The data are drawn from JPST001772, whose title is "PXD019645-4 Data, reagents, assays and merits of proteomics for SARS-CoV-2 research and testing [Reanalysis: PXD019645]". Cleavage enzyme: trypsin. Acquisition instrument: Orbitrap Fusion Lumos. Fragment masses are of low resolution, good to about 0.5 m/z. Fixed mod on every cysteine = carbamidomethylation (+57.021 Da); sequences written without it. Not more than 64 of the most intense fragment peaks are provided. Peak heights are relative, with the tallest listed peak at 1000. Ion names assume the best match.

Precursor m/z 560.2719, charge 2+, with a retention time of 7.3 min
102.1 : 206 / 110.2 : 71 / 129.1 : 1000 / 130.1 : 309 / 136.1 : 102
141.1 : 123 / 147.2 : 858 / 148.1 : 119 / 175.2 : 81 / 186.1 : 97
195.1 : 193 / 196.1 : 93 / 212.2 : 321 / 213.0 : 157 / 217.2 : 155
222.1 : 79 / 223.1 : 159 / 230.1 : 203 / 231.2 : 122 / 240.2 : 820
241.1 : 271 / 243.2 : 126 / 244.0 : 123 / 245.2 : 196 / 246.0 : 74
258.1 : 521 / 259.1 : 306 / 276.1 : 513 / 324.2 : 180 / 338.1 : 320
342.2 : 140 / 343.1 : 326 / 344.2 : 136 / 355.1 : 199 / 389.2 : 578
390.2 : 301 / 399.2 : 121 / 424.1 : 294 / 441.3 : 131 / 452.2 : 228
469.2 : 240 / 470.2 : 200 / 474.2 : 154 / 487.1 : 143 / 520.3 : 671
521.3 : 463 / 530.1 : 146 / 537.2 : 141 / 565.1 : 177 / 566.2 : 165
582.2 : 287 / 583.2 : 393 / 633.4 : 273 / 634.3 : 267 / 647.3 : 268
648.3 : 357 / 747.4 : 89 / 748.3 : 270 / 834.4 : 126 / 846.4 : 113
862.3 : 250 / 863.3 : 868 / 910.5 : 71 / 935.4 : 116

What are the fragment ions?
a1 102.1, y1-18 129.1, y1 147.2, a2 230.1, b2-18 240.2, b2 258.1, y2 276.1, b3-18 355.1, y3 389.2, b4-18 469.2, b4 487.1, y4 520.3, b5-18 582.2, b5-17 583.2, y5 633.4, y6 747.4, y7 862.3

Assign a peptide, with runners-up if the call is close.
EQDNLMLEK
Confidence: very strong

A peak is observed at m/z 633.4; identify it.
m/z 633.4 is y5: the last 5 residues (LMLEK), charge 1+.

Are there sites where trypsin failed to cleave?
No, none.